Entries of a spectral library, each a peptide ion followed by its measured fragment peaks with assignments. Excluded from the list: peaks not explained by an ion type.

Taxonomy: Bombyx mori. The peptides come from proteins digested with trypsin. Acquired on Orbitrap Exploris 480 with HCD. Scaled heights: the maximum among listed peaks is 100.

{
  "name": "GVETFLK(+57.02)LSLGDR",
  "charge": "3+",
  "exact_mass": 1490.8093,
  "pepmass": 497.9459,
  "m_z": [1105.642, 958.576, 845.487, 668.359, 660.368, 659.361, 603.850, 553.323, 547.284, 479.786, 460.260, 423.246, 378.166, 360.155, 347.167, 330.137, 299.209, 286.141, 249.125, 231.097, 229.119, 221.128, 213.087, 203.103, 201.124, 183.114, 175.119, 173.129, 157.097],
  "intensity": [7, 25, 65, 8, 100, 8, 7, 11, 72, 13, 18, 24, 5, 22, 30, 5, 11, 7, 17, 12, 23, 24, 21, 7, 41, 5, 43, 6, 45],
  "label": ["y9", "y8", "y7", "y11++", "y6", "b12++", "y10++", "y9++", "y5", "y8++", "y4", "y7++", "internal ETF", "internal ETF-H2O", "y3", "y3-NH3", "internal LK(+57.02)", "b3", "internal TF", "internal ET", "internal VE", "internal TF-CO", "internal ET-H2O", "internal ET-CO", "internal LS", "internal LS-H2O", "y1", "internal LS-CO", "b2"]
}
How sure: 0.90

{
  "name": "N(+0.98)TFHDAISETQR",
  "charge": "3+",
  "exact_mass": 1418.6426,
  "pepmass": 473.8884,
  "m_z": [687.273, 669.269, 659.283, 620.301, 616.235, 602.288, 533.269, 515.257, 501.207, 404.226, 400.162, 387.189, 324.132, 303.179, 301.649, 286.151, 285.135, 257.140, 253.093, 230.114, 217.081, 201.123, 189.087, 175.119, 173.129, 158.093],
  "intensity": [36, 6, 5, 85, 31, 11, 29, 8, 12, 56, 11, 10, 9, 12, 5, 14, 13, 6, 24, 7, 17, 15, 23, 100, 10, 18],
  "label": ["b6", "b6-H2O", "a6", "y5", "b5", "y10++", "y4", "y4-H2O", "b4", "y3", "internal FHD", "internal DAIS", "internal HDA", "y2", "y5-H2O++", "y2-NH3", "internal FH", "internal FH-CO", "internal HD", "internal TQ", "b2", "internal IS", "a2", "y1", "internal IS-CO", "y1-NH3"]
}
How sure: 0.98